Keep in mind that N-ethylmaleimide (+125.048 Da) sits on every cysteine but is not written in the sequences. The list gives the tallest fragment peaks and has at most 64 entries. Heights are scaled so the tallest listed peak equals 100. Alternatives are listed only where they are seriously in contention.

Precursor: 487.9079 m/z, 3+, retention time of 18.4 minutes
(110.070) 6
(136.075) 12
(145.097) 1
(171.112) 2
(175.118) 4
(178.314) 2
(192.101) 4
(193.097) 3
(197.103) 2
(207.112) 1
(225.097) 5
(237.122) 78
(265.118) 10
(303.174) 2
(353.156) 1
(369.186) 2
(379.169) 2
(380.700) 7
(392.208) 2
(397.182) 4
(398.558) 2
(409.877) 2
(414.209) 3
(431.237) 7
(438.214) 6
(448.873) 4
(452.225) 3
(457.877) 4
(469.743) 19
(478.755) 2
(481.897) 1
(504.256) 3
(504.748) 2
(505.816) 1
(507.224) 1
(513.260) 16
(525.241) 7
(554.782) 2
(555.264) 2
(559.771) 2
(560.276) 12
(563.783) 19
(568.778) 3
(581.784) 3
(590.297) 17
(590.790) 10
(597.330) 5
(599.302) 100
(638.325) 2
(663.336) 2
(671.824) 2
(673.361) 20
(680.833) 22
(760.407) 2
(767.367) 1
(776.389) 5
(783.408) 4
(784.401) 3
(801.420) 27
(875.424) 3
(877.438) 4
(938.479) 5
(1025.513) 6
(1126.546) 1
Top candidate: TYATSHQLEQQR, probability 0.99
Calculated monoisotopic mass: 1460.7008 Da
Explained intensity: 82%
Observed mass: 1460.702 Da
Ions assigned: 110.070: imm. H; 136.075: imm. Y; 175.118: y1; 197.103: int(SH-CO); 225.097: int(SH); 237.122: a2; 265.118: b2; 303.174: y2; 353.156: int(SHQ); 392.208: y6-H2O++; 397.182: int(ATSH); 414.209: y3-NH3; 431.237: y3; 469.743: y7++; 504.256: y8-H2O++; 504.748: y8-NH3++; 513.260: y8++; 554.782: y9-H2O++; 560.276: y4; 563.783: y9++; 590.297: y10-H2O++; 590.790: y10-NH3++; 599.302: y10++; 671.824: y11-H2O++; 673.361: y5; 680.833: y11++; 783.408: y6-H2O; 784.401: y6-NH3; 801.420: y6; 938.479: y7; 1025.513: y8

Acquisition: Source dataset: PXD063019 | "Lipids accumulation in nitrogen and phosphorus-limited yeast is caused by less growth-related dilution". Organisms in this study: Yarrowia lipolytica and Rhodotorula toruloides. Proteins were cut into peptides with trypsin. The spectra were recorded with HCD fragmentation.